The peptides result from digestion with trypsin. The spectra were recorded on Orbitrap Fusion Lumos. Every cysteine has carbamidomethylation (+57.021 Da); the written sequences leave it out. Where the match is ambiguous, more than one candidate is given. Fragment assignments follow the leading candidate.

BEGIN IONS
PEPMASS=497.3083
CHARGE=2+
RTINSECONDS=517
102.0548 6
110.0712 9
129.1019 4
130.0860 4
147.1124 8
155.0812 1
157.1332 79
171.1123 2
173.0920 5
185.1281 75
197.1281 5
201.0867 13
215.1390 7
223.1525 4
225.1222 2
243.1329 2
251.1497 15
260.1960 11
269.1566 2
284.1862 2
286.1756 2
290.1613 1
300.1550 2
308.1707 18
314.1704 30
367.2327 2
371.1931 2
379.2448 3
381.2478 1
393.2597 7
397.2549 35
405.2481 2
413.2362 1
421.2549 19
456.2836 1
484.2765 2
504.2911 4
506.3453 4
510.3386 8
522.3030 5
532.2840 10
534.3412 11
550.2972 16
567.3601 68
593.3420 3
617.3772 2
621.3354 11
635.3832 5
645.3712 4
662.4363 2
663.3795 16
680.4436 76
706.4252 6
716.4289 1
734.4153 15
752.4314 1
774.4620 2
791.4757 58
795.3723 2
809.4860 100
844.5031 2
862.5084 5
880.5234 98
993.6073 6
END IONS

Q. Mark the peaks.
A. y1 at 147.1124, y2 at 260.1960, y3 at 397.2549, y4 at 510.3386, y5 at 567.3601, y5++ at 284.1862, y6 at 680.4436, y7 at 809.4860, y7++ at 405.2481, y8 at 880.5234, b2 at 185.1281, b3 at 314.1704, b5 at 484.2765, b7 at 734.4153, y1-H2O at 129.1019, y1-NH3 at 130.0860, y3-H2O at 379.2448, y7-H2O at 791.4757, y8-H2O at 862.5084, a2 at 157.1332, a3 at 286.1756, a5 at 456.2836, a7 at 706.4252, p at 993.6073, internal LG at 171.1123, internal AE-CO at 173.0920, internal AE at 201.0867, internal EL-CO at 215.1390, internal LH-CO at 223.1525, internal EL-H2O at 225.1222, internal EL at 243.1329, internal LH at 251.1497, internal ELG at 300.1550, internal GLH at 308.1707, internal AELG at 371.1931, internal ELGL at 413.2362, internal LGLH at 421.2549, immonium E at 102.0548, immonium H at 110.0712

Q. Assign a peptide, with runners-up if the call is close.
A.
- LAELGLHLK, 99%

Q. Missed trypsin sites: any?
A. There are none.

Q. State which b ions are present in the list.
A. b2, b3, b5 and b7.

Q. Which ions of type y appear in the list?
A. y1, y2, y3, y4, y5, y6, y7 and y8.

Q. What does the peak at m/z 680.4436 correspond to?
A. m/z 680.4436, ion y6, the last 6 residues (LGLHLK), charge 1+.